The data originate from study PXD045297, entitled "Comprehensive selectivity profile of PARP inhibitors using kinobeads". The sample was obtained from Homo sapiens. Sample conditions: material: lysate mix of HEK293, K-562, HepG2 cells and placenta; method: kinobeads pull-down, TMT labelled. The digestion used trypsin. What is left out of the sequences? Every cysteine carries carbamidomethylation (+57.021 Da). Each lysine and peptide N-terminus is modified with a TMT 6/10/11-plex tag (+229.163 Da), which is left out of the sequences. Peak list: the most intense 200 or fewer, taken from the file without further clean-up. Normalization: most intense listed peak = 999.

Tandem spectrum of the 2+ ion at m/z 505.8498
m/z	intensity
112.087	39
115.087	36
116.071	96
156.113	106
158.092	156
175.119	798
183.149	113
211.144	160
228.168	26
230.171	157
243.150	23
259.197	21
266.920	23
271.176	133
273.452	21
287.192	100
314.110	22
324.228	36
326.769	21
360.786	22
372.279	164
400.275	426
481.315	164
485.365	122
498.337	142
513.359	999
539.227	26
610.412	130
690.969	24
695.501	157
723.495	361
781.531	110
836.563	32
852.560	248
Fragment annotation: 175.119 is y1, 498.337 is y4, 287.192 is b1, 400.275 is b2, 513.359 is b3, 610.412 is b4, 723.495 is b5, 158.092 is y1-NH3, 271.176 is y2-NH3, 481.315 is y4-NH3, 259.197 is a1, 372.279 is a2, 485.365 is a3, 695.501 is a5, 183.149 is int. LP-CO, 211.144 is int. LP, 324.228 is int. LLP, 112.087 is imm. R-NH3, 230.171 is cleaved tag
What it could be:
#1 GLLPLLR (0.95)
Molecular formula: C45[13C]4H88N11[15N]O10
Intensity explained: 84%
Residues the ladder does not order: none